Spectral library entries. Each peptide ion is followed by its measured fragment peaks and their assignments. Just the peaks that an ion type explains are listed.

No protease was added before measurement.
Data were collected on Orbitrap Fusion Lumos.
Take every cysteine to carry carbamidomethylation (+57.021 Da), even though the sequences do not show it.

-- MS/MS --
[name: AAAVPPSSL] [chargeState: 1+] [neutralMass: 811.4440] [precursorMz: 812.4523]
#MZ	RelativeIntensity (%)	Ion
143.081	2.2	b2
185.091	2.0	PS internal
214.118	7.2	b3
219.133	1.4	y2
272.123	1.2	PSS internal
282.144	3.1	PPS internal
369.175	2.8	PPSS internal
385.207	1.3	y4-H2O
403.217	15.4	y4
482.259	3.3	y5-H2O
500.269	100.0	y5
P(correct): 0.99